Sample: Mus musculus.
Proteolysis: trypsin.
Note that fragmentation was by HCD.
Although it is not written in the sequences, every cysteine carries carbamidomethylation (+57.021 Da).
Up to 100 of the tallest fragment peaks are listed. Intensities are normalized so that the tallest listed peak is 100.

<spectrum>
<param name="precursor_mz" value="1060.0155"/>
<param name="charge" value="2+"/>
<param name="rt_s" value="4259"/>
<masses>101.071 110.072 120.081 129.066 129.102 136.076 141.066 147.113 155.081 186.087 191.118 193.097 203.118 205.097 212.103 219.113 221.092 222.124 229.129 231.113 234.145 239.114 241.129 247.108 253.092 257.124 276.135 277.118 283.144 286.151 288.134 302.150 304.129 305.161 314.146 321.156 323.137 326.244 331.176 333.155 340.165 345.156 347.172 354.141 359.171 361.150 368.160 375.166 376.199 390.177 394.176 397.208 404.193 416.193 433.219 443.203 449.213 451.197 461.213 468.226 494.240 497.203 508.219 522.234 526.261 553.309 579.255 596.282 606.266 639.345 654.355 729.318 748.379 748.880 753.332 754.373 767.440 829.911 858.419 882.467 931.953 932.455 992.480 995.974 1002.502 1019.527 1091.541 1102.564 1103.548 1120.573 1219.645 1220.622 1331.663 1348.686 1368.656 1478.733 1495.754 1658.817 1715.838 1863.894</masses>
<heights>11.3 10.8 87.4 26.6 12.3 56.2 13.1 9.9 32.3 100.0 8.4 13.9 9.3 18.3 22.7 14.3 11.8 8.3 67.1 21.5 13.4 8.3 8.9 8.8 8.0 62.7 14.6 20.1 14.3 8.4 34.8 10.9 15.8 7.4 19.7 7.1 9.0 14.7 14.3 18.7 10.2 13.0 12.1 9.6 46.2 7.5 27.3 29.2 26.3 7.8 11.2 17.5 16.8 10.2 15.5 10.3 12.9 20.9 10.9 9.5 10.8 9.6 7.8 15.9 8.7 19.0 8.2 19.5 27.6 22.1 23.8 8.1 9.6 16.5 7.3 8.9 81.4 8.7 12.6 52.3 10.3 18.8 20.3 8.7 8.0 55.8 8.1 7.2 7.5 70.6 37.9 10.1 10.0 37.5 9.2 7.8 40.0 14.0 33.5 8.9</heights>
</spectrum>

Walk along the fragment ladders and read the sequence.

The precursor's neutral mass is 2118.016 Da, given m/z 1060.0155 and charge 2+.

For the y series, read from the C-terminus and start from water plus a proton (19.018):
y1 147.113: +128.095 = K
y2 234.145: +87.032 = S
y3 397.208: +163.063 = Y
y4 553.309: +156.101 = R
y5 654.355: +101.046 = T
y6 767.440: +113.085 = L/I
y7 882.467: +115.027 = D
y8 1019.527: +137.060 = H
y9 1120.573: +101.046 = T
y10 1219.645: +99.072 = V
y11 1348.686: +129.041 = E
y12 1495.754: +147.068 = F
y13 1658.817: +163.063 = Y
y14 1715.838: +57.021 = G
Delta mass, final y ion to intact peptide (MH+): 403.19 = a gap, not read here

Starting from a proton (1.007), the b series reads from the N-terminus:
b ion 129.066: +128.059 = a gap that fits Q, or A + G (order open)
b ion 186.087: +57.021 = G
b ion 257.124: +71.037 = A
b ion 404.193: +147.069 = F
b ion 461.213: +57.020 = G

From these steps alone: [128.059]GAFGYFEVTHDLTRYSK. Any L could be I.

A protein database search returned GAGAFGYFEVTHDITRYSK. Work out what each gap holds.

GA accounts for the 128.059 gap (calc. 128.059).
The peptide's calculated mass is 2118.017 Da.

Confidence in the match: 99%
What each peak is:
- 101.071: a_2
- 110.072: imm H
- 120.081: imm F
- 129.066: b_2
- 129.102: y_1-H2O
- 136.076: imm Y
- 147.113: y_1
- 186.087: b_3
- 191.118: internal AF-CO
- 193.097: internal GY-CO
- 205.097: internal FG
- 219.113: internal AF
- 221.092: internal GY
- 229.129: a_4
- 234.145: y_2
- 239.114: b_4-H2O
- 253.092: internal HD
- 257.124: b_4
- 276.135: internal GAF
- 277.118: internal FE
- 333.155: internal GAFG
- 347.172: internal AGAF
- 354.141: internal THD
- 368.160: internal FGY
- 376.199: a_5
- 397.208: y_3
- 404.193: b_5
- 433.219: a_6
- 443.203: b_6-H2O
- 461.213: b_6
- 497.203: internal GYFE
- 553.309: y_4
- 606.266: b_7-H2O
- 654.355: y_5
- 748.379: y_12^2
- 748.880: y_12^2 13C
- 753.332: b_8-H2O
- 767.440: y_6
- 829.911: y_13^2
- 858.419: y_14^2
- 882.467: y_7
- 931.953: y_15^2
- 932.455: y_15^2 13C
- 1002.502: y_8-NH3
- 1019.527: y_8
- 1102.564: y_9-H2O
- 1103.548: y_9-NH3
- 1120.573: y_9
- 1219.645: y_10
- 1331.663: y_11-NH3
- 1348.686: y_11
- 1478.733: y_12-NH3
- 1495.754: y_12
- 1658.817: y_13
- 1715.838: y_14